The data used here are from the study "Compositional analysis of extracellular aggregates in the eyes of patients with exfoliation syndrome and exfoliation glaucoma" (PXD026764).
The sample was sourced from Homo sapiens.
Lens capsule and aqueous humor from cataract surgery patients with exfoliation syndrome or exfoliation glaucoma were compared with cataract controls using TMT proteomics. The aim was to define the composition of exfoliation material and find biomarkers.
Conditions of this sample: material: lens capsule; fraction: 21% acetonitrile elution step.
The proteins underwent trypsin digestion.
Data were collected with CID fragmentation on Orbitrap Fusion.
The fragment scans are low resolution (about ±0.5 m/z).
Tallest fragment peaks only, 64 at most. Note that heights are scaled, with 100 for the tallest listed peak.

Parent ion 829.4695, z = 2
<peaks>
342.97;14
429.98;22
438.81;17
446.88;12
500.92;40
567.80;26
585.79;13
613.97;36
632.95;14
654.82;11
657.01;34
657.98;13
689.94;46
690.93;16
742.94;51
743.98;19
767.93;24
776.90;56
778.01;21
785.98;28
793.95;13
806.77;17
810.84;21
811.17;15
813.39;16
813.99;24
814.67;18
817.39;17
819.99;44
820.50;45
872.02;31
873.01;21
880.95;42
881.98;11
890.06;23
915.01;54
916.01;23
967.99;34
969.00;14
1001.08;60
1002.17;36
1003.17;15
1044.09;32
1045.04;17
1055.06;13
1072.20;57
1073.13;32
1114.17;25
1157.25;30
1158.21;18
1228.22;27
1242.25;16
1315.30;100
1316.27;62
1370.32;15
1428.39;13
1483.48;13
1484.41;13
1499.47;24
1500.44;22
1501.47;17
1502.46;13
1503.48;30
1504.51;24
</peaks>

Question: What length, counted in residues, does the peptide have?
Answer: Residue count: 13.

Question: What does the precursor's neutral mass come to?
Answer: Neutral mass: 1656.924 Da; formula: (m/z − 1.00728) × 2.

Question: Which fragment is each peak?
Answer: 342.97 = b1, 429.98 = b2, 500.92 = y4 or b3, 613.97 = y5, 742.94 = y6, 743.98 = y6 13C, 820.50 = precursor-H2O++, 915.01 = b7, 916.01 = b7 13C, 1044.09 = b8, 1045.04 = b8 13C, 1157.25 = y10 or b9, 1228.22 = y11, 1315.30 = y12, 1316.27 = y12 13C, 1483.48 = b12, 1484.41 = b12 13C

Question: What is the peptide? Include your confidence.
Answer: (+229.16)-ISAEADVELNLVR [highly likely, 85%]

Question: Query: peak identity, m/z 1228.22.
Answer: m/z 1228.22 represents y11, namely the last 11 residues (AEADVELNLVR), charge 1+.